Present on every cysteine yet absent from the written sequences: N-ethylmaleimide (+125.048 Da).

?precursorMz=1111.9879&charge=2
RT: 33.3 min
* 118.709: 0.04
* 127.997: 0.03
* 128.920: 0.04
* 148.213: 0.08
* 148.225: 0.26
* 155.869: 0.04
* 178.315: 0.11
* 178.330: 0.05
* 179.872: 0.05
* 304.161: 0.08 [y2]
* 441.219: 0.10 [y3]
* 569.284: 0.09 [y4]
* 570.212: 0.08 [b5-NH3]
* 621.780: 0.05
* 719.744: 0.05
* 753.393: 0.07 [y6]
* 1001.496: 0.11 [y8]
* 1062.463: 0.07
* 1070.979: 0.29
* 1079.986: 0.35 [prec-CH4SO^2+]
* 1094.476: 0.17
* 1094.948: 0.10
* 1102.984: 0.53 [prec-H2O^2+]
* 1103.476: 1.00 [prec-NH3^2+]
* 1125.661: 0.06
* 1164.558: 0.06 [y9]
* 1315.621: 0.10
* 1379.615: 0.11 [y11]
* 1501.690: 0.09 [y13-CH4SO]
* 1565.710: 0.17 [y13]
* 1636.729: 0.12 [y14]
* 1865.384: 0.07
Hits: {"QSQNEAGENTYTM(ox)LAQHER": "near certain, 99%"}
Elemental formula: C89H139N29O36S | Theoretical neutral mass: 2221.9658 Da | Mass error: -2.1 ppm | Explained intensity: 64% | Cleavages seen: 9 of 18 | Residues whose order the peaks leave open: Q1-E5, G7-E8, N9-T10, T12-M13, L14-A15, E18-R19

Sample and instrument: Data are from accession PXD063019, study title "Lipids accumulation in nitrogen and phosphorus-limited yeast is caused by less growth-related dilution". The study's record names Yarrowia lipolytica and Rhodotorula toruloides. The sample: strain: IFO0880; material: cells; method: label-free data-dependent acquisition, Orbitrap Fusion Lumos. Digest: trypsin. Peptide fragmentation: HCD.